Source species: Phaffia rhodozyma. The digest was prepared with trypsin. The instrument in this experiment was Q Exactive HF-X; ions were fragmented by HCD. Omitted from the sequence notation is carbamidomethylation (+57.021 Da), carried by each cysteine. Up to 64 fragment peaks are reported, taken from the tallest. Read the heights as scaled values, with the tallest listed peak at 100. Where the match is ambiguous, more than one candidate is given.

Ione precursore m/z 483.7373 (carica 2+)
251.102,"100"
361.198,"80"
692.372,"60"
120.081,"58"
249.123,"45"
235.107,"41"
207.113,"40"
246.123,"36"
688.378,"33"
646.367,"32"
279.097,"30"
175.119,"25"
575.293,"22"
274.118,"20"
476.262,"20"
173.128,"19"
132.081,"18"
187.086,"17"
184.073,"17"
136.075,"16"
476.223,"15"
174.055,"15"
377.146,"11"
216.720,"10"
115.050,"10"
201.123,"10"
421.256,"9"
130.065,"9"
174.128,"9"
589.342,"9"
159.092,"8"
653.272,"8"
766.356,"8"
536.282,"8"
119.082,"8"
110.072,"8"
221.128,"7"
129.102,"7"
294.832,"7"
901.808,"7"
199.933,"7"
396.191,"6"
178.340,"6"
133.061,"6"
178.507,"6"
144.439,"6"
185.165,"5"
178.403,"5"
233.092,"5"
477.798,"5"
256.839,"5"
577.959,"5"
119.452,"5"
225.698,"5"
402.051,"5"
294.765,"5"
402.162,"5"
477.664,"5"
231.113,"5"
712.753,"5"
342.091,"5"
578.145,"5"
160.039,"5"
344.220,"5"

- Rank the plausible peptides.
  1. DYLVDWR 0.99

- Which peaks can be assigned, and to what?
  136.075 immonium Y | 159.092 immonium W | 175.119 y(1) | 251.102 a(2) | 279.097 b(2) | 361.198 y(2) | 476.223 y(3) | 575.293 y(4) | 688.378 y(5)